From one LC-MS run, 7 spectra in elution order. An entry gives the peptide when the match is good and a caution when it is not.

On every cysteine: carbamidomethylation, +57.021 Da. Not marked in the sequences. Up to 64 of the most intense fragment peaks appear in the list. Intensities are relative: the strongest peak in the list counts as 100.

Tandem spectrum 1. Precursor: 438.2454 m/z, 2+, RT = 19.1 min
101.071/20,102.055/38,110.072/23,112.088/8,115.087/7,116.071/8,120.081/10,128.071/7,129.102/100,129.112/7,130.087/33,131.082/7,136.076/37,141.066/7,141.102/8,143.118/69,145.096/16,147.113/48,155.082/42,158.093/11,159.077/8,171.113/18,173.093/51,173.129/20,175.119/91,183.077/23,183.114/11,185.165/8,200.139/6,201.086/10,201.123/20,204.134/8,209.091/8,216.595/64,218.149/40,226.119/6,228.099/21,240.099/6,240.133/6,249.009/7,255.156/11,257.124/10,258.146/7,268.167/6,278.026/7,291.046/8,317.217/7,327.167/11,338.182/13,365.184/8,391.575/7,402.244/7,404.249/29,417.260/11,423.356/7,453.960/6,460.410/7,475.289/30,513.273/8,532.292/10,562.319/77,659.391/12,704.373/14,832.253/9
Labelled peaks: nothing assigned
Top candidate: not identified

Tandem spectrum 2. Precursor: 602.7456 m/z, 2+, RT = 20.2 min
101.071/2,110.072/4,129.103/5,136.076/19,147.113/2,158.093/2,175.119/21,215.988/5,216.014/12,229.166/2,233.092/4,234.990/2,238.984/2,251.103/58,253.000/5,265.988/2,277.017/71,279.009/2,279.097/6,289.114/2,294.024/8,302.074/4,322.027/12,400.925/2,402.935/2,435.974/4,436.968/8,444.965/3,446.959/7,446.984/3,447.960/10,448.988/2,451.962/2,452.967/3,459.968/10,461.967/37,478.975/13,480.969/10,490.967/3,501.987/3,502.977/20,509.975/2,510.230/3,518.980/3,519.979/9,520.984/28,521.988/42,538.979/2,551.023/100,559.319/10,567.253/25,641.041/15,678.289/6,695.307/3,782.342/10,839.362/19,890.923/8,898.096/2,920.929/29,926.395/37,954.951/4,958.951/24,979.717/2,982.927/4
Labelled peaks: imm Q 101.071 | imm Y 136.076 | y1-NH3 158.093 | y1 175.119 | a2 251.103 | b2 279.097 | y4 510.230 | y5 567.253 | y6-NH3 678.289 | y6 695.307 | y7 782.342 | y8 839.362 | y9 926.395
Top candidate: DYSGSQGGYDR [very high, 99%]
Modifications: none
Monoisotopic mass: 1203.4792 Da
Precursor error: -2.2 ppm
Matched intensity: 27%

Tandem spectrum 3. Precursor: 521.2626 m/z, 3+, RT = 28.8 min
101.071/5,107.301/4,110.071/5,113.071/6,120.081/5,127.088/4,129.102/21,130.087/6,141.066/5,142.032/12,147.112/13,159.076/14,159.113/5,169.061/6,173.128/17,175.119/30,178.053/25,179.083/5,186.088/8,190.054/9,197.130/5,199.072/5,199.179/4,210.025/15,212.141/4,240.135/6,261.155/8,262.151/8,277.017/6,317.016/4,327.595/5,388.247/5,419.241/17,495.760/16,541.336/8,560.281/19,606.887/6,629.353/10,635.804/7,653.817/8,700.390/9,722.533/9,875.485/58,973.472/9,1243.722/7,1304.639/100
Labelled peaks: imm Q 101.071 | imm F 120.081 | b2-H2O 141.066 | b2 159.076 | y1 175.119 | GQ internal 186.088 | b3-H2O 240.135 | y3 419.241 | y9^2 495.760 | y10^2 560.281 | y5-NH3 629.353 | y6-NH3 700.390 | y8 875.485 | y12 1304.639
Top candidate: GTVGQEDSAAARPFR [very high, 99%]
Modifications: none
Monoisotopic mass: 1560.7645 Da
Precursor error: +1.0 ppm
Matched intensity: 54%

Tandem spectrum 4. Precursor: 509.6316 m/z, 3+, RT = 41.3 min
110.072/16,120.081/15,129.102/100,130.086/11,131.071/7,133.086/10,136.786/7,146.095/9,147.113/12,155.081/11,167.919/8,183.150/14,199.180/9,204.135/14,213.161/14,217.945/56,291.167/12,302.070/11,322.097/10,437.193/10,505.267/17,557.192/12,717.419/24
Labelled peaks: nothing assigned
Top candidate: unknown

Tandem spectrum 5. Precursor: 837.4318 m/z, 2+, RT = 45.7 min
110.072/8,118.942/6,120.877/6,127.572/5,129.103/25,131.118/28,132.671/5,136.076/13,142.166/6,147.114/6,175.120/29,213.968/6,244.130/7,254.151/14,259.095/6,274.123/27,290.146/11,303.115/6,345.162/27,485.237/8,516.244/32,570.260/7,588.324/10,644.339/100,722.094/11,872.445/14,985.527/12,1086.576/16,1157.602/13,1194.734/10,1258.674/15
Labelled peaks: y1 175.120 | DK internal 244.130 | b2 274.123 | y2 290.146 | CAA internal 303.115 | b3 345.162 | y4 516.244 | b6-H2O 570.260 | y5 644.339 | y7 872.445 | y8 985.527 | y9 1086.576 | y10 1157.602 | y11 1258.674
Top candidate: LCAATATILDKPEDR [very high, 99%]
Modifications: only the fixed ones
Monoisotopic mass: 1672.8454 Da
Precursor error: +2.2 ppm
Matched intensity: 65%

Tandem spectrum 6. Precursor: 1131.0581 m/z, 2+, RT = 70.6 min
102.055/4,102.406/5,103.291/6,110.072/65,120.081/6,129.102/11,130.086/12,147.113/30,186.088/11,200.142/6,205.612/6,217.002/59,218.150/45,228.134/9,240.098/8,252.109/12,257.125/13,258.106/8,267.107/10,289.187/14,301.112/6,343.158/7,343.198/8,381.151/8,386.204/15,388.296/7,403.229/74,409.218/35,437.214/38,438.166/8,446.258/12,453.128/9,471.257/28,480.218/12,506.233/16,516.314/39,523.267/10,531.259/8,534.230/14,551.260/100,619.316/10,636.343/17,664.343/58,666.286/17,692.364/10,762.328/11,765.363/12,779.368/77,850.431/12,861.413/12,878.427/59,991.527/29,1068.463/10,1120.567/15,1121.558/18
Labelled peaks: nothing assigned
Top candidate: unknown

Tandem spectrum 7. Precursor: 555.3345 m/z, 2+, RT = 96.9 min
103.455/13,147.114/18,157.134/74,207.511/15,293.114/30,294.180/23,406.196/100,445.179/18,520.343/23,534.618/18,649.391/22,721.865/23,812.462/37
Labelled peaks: y1 147.114 | a2 157.134 | YE internal 293.114 | y2 294.180 | IYE internal 406.196 | y4 520.343 | y5 649.391 | y6 812.462
Top candidate: IAIYELLFK [high, 95%]
Modifications: none
Monoisotopic mass: 1108.6532 Da
Precursor error: +1.1 ppm
Matched intensity: 79%

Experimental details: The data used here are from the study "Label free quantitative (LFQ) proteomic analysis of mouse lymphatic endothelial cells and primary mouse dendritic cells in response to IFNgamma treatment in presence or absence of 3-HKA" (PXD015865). Species sampled: Mus musculus. Label-free proteomics of mouse lymphatic endothelial cells and primary dendritic cells treated with IFN-gamma with or without the biogenic amine 3-HKA. Lysates were fractionated by 1D gel into bands and analysed in triplicate to find pathways that 3-HKA changes. Cell lysates separated by 1D SDS-PAGE, 8 gel bands per lane, in-gel reduction, alkylation and trypsin/Lys-C/GluC digestion, C18 desalting; nanoLC 120 min gradient, Q Exactive HF, DDA, positive mode. Recorded for this sample: extract: total cell lysate, 1D gel bands. Digestion: trypsin.